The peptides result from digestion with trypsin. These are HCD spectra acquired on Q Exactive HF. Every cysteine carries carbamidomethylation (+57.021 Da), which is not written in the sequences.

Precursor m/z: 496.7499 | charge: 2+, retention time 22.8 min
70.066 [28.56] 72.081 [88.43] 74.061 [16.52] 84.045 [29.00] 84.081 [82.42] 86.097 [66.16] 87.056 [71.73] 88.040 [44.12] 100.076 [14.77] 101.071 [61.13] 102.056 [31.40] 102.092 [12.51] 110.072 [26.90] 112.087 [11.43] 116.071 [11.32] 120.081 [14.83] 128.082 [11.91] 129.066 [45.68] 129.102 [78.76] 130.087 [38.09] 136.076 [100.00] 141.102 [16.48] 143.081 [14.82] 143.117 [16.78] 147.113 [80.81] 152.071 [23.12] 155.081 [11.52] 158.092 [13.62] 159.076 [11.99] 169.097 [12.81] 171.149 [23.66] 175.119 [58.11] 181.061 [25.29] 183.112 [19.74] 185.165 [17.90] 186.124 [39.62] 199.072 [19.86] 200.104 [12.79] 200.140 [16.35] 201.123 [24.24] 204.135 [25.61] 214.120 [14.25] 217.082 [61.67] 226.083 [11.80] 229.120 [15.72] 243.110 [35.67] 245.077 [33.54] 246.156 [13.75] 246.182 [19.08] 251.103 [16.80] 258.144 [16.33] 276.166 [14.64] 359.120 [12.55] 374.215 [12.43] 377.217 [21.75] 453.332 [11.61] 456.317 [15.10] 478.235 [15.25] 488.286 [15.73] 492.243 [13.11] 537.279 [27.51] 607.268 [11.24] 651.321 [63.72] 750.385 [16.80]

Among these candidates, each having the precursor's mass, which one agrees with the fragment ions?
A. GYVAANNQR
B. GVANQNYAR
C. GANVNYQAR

The answer is C, GANVNYQAR.

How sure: firm, 99%
Matched peaks: y1 = 175.119, y2 = 246.156, y3 = 374.215, y4 = 537.279, y5 = 651.321, y6 = 750.385, b2 = 129.066, b3 = 243.110, y1-NH3 = 158.092, b3-NH3 = 226.083, a2 = 101.071, V immonium = 72.081, Q-NH3 immonium = 84.045, N immonium = 87.056, R-NH3 immonium = 112.087, Y immonium = 136.076